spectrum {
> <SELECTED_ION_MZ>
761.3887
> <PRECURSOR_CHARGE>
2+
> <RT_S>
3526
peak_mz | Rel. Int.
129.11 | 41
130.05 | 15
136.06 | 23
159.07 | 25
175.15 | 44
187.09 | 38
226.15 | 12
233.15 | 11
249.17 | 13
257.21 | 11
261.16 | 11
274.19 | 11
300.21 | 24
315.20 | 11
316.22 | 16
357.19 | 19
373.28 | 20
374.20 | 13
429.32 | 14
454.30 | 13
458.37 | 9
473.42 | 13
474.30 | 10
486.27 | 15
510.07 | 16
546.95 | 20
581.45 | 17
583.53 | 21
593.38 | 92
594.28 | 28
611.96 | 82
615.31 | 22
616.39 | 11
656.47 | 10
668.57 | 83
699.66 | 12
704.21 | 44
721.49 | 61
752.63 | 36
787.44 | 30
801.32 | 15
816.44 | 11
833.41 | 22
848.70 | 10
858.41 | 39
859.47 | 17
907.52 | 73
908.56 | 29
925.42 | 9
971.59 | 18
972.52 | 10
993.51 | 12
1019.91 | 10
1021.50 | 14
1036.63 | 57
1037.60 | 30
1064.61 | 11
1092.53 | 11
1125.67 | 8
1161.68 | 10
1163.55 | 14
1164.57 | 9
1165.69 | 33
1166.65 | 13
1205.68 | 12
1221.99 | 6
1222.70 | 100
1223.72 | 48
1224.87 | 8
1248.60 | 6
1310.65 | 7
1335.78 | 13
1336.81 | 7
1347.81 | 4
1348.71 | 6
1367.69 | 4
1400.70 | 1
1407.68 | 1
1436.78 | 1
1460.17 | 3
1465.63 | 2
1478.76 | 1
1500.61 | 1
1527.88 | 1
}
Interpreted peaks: 136.06 = Imm-Y, 175.15 = y1, 187.09 = b2, 257.21 = y2-NH3, 274.19 = y2, 300.21 = b3, 357.19 = b4, 373.28 = y3, 454.30 = y7^2, 486.27 = b5, 583.53 = y9^2, 593.38 = y5, 594.28 = y5 isotope, 611.96 = y10^2, 615.31 = b6, 616.39 = b6 isotope, 668.57 = y11^2, 704.21 = y12^2, 721.49 = y6, 752.63 = p-H2O^2, 801.32 = b7, 907.52 = y7, 908.56 = y7 isotope, 1036.63 = y8, 1037.60 = y8 isotope, 1165.69 = y9, 1166.65 = y9 isotope, 1205.68 = y10-NH3, 1222.70 = y10, 1223.72 = y10 isotope, 1248.60 = b11, 1335.78 = y11, 1336.81 = y11 isotope, 1347.81 = b12
Putative IDs:
#1 DALGEEWKGYVVR (confidence 0.99)
Molecular formula: C69H104N18O21
Intensity explained: 66%
Bonds covered: 11 of 12
From protein: Small ribosomal subunit protein eS6 (RPS6, P62753)
Position in protein: 39-51
Taxon: Homo sapiens
Stretches of unproven order: G9-Y10

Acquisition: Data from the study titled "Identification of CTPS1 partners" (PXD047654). Derived from Homo sapiens. The study asks which proteins associate with the CTP synthetase CTPS1. GFP-tagged CTPS1 or GFP alone was stably expressed in CTPS1-knockout HEK293T cells and pulled down with anti-GFP beads for interactor identification by LC-MS/MS, with four independent samples per bait. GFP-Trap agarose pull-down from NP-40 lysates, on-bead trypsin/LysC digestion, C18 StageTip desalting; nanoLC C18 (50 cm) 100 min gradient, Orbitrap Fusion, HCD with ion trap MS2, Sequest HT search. The digesting enzyme was trypsin. Instrument: Orbitrap Fusion, HCD. Fragment m/z values are accurate only to about 0.5.